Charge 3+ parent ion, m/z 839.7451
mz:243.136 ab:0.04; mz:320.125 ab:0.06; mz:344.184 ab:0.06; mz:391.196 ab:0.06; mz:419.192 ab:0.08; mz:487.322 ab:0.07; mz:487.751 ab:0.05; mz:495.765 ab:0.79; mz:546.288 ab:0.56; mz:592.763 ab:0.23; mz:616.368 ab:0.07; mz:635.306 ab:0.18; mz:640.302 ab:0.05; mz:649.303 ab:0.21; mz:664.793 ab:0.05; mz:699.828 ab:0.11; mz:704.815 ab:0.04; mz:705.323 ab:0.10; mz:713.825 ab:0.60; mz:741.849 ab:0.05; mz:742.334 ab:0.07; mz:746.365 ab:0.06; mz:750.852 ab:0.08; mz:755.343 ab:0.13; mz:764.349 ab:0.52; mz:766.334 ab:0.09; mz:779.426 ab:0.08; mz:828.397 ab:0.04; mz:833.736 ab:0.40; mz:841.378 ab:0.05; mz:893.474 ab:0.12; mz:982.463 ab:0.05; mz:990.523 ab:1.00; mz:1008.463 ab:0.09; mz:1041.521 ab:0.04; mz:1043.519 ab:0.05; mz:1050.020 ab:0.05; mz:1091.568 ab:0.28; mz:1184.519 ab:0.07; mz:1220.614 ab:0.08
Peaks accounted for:
  487.322 y4
  616.368 y5 +E
  779.426 y6 +Y
  893.474 y7 +N
  990.523 y8 +P
  495.765 y8^2
  1091.568 y9 +T
  546.288 y9^2
  1220.614 y10 +E
  1050.020 y18^2
  320.125 b3 +FDG
  419.192 b4 +V
  982.463 b9
  1184.519 b11 +SD
  592.763 b11^2
  649.303 b12^2 +L
  713.825 b13^2 +E
  764.349 b14^2 +T
  640.302 b12-H2O^2
  704.815 b13-H2O^2
  755.343 b14-H2O^2
  391.196 a4
  833.736 precursor-H2O^3
Top candidate: FDGVPHESISDLETPNYENILK
Match probability: 99%
Modified residues: none
Calculated monoisotopic mass: 2516.2071 Da
Error: +2.5 ppm
Explained intensity: 82%
Bond coverage: 11 of 21
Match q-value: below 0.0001
Order not fixed by the main ion series: F1-G3, P5-I9, S10-D11, N19-K22

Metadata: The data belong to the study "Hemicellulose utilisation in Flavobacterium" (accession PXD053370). The sample derives from Flavobacterium sp. F52. Experimental condition: strain: DSM2064 (UW101); material: whole cells; medium: minimal A medium with xyloglucan. The protease used was trypsin. MS used: Orbitrap Fusion.